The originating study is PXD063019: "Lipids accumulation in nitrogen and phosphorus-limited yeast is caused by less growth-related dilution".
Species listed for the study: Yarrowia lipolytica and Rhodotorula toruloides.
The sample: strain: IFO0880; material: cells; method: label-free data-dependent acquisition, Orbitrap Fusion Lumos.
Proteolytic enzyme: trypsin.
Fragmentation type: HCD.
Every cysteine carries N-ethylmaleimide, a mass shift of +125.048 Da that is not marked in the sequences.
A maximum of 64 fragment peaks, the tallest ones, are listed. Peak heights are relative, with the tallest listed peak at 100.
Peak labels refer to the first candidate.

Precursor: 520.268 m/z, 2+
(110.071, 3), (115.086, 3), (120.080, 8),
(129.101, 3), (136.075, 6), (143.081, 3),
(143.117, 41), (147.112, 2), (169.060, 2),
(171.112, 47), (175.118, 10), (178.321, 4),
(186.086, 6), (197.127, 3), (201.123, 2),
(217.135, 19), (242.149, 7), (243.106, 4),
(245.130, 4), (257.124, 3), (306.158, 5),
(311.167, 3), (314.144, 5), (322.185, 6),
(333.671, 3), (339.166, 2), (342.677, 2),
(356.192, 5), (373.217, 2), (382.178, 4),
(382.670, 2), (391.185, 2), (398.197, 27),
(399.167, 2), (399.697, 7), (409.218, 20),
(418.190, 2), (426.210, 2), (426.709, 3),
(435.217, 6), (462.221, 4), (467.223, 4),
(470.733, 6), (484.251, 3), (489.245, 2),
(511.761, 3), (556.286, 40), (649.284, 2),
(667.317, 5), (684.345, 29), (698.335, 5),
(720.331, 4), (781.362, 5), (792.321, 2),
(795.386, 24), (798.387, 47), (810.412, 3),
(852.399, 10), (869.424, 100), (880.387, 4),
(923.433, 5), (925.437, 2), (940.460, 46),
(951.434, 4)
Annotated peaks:
175.118	y1 +R
322.185	y2 +F
409.218	y3 +S
556.286	y4 +F
684.345	y5 +Q
342.677	y5++
798.387	y6 +N
399.697	y6++
869.424	y7 +A
435.217	y7++
940.460	y8 +A
470.733	y8++
171.112	b2 +VA
242.149	b3 +A
356.192	b4 +N
484.251	b5 +Q
667.317	y5-NH3
333.671	y5-H2O++
781.362	y6-NH3
391.185	y6-NH3++
852.399	y7-NH3
426.210	y7-H2O++
923.433	y8-NH3
462.221	y8-NH3++
339.166	b4-NH3
467.223	b5-NH3
143.117	a2
115.086	int AA-CO
143.081	int AA
186.086	int AN
243.106	int NQ
257.124	int AAN
314.144	int ANQ
120.080	Imm-F
Best match: VAANQFSFR
Estimated probability: 0.99
Modified residues: none | Molecular formula: C47H70N14O13 | Explained intensity: 76% | Cleavages seen: 8 of 8 | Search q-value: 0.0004 | Order taken from the database: none